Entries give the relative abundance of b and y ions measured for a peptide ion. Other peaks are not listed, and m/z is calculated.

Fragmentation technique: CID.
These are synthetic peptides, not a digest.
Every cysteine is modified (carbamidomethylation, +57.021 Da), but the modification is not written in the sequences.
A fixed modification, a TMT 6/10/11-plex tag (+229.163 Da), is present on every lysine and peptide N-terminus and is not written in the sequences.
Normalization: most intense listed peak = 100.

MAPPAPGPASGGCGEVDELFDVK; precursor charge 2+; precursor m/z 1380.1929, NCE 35
* (1164.573, 100) y21(2+)
* (1032.001, 25) y18(2+)
* (475.344, 15) y2
* (979.566, 15) y6
* (697.390, 14) b5
* (432.248, 9) b2
* (1200.091, 8) y22(2+)
* (1780.820, 8) b17
* (1067.520, 5) y19(2+)
* (1653.799, 5) y13
* (590.371, 4) y3
* (737.440, 4) y4
* (850.524, 4) y5
* (1094.593, 4) y7
* (1193.661, 4) y8
* (1740.831, 4) y14
* (851.465, 3) b7
* (1106.587, 3) b10
* (1116.046, 3) y20(2+)
* (1163.608, 3) b11
* (1908.921, 3) y16
* (1909.862, 3) b18
* (529.301, 2) b3
* (1019.555, 2) b9
* (1566.724, 2) b15
* (1596.778, 2) y12
* (1665.793, 2) b16
* (1965.943, 2) y17
* (1322.704, 1) y9
* (1539.756, 1) y11

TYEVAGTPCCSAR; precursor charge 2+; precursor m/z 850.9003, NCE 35
* (623.324, 100) b3
* (908.371, 76) y8
* (979.408, 76) y9
* (750.302, 66) y6
* (722.392, 63) b4
* (1078.477, 62) y10
* (951.498, 59) b7
* (793.429, 56) b5
* (1370.583, 33) y12
* (1207.519, 28) y11
* (494.281, 17) b2
* (331.218, 15) b1
* (1208.582, 15) b9
* (1526.682, 7) b12
* (493.219, 6) y4
* (653.249, 3) y5
* (1455.645, 3) b11
* (333.188, 2) y3
* (1368.613, 2) b10
* (1048.551, 1) b8

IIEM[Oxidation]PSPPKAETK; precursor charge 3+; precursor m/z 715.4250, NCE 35
* (614.887, 100) y7(2+)
* (585.381, 33) b3
* (706.929, 33) y9(2+)
* (901.510, 33) y12(2+)
* (732.416, 17) b4
* (780.447, 17) y10(2+)

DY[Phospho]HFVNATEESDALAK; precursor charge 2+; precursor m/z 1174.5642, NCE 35
* (1156.503, 100) b7
* (631.434, 64) y4
* (971.423, 43) b5
* (1717.694, 40) b12
* (1377.706, 33) y11
* (1085.465, 28) b6
* (1263.663, 20) y10
* (1623.843, 19) y13
* (833.493, 17) y6
* (1476.774, 17) y12
* (376.276, 16) y1
* (872.354, 16) b4
* (962.536, 16) y7
* (1002.469, 16) y15(2+)
* (1091.578, 16) y8
* (1192.626, 16) y9
* (447.313, 15) y2
* (560.397, 12) y3
* (1515.635, 12) b10
* (632.335, 11) y10(2+)
* (725.286, 10) b3
* (1901.816, 9) b14
* (1972.853, 9) b15
* (345.197, 8) b1
* (1386.593, 8) b9
* (588.227, 6) b2
* (746.461, 6) y5
* (986.930, 6) b15(2+)
* (859.351, 5) b12(2+)
* (1760.902, 4) y14
* (758.321, 3) b10(2+)
* (812.425, 3) y13(2+)
* (894.869, 3) b13(2+)
* (1602.667, 3) b11
* (801.837, 2) b11(2+)
* (880.954, 2) y14(2+)
* (1257.550, 2) b8
* (1788.732, 2) b13
* (546.293, 1) y8(2+)
* (629.279, 1) b8(2+)
* (693.800, 1) b9(2+)
* (738.891, 1) y12(2+)
* (951.411, 1) b14(2+)

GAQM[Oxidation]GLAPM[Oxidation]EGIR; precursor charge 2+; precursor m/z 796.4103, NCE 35
* (874.465, 100) b7
* (718.355, 71) y6
* (345.224, 57) y3
* (1247.596, 43) b10
* (474.267, 29) y4
* (486.287, 29) b3
* (617.800, 29) y11(2+)
* (633.323, 29) b4
* (789.392, 29) y7
* (959.498, 29) y9
* (1118.554, 29) b9
* (1234.592, 29) y11
* (1417.702, 29) b12
* (690.344, 14) b5
* (803.428, 14) b6
* (1106.533, 14) y10

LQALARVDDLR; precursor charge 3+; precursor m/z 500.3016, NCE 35
* (606.351, 100) b9(2+)
* (288.203, 47) y2
* (548.837, 19) b8(2+)
* (662.893, 7) b10(2+)
* (403.230, 6) y3
* (542.350, 5) b3
* (175.119, 4) y1
* (441.790, 4) b6(2+)
* (617.325, 4) y5
* (655.434, 3) b4
* (471.313, 2) b2
* (518.257, 2) y4
* (578.825, 2) y10(2+)
* (343.254, 1) b1

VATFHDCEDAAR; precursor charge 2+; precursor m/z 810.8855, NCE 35
* (721.293, 100) y6
* (900.478, 87) b6
* (1304.578, 48) b9
* (317.193, 36) y3
* (1292.532, 33) y11
* (973.379, 26) y8
* (648.392, 23) b4
* (723.830, 22) b11(2+)
* (1221.495, 20) y10
* (329.239, 19) b1
* (1120.448, 18) y9
* (501.323, 17) b3
* (400.276, 16) b2
* (785.451, 16) b5
* (836.320, 16) y7
* (432.220, 14) y4
* (1189.551, 11) b8
* (1446.652, 11) b11
* (646.770, 5) y11(2+)
* (561.263, 4) y5
* (1060.508, 3) b7
* (1375.615, 3) b10
* (560.727, 2) y9(2+)
* (418.664, 1) y7(2+)
* (487.193, 1) y8(2+)
* (530.758, 1) b7(2+)